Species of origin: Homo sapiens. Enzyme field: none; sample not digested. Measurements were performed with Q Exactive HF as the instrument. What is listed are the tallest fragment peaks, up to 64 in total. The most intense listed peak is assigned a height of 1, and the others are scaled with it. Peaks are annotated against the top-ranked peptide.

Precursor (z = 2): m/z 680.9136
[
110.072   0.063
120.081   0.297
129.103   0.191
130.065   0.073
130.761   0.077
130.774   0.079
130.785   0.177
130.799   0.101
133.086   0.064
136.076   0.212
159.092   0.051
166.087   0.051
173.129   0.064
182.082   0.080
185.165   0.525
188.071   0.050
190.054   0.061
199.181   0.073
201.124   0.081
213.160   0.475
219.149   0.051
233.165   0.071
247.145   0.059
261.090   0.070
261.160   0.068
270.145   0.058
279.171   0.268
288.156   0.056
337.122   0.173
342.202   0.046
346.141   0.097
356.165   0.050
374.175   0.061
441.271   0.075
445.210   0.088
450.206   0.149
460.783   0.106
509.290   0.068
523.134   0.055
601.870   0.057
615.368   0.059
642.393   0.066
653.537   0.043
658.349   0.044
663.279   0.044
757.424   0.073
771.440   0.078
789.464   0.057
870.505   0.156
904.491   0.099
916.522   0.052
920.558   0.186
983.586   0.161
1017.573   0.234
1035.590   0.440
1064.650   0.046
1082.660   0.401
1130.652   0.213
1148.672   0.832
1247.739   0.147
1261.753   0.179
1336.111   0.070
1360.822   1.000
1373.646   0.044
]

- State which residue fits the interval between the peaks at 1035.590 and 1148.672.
  The distance between the peaks is 113.082, which fits the residue mass of leucine or isoleucine (L/I), 113.084.

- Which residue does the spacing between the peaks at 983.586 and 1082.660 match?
  Measured gap 99.074 versus residue mass 99.068: a match to valine (V).

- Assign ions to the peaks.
  120.08 = imm. F | 185.17 = a2 | 213.16 = b2 | 219.15 = internal VF-CO | 247.15 = internal VF | 261.16 = y2-H2O | 279.17 = y2 | 342.20 = internal LLD | 441.27 = b4 | 460.78 = y8++ | 509.29 = y9-H2O++ | 615.37 = b11++ | 920.56 = y8 | 983.59 = b9 | 1017.57 = y9-H2O | 1035.59 = y9 | 1064.65 = b10-H2O | 1082.66 = b10 | 1130.65 = y10-H2O | 1148.67 = y10 | 1261.75 = y11 | 1360.82 = precursor

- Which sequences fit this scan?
  VLLDTANKKVFL
Match confidence: firm
Also possible: none close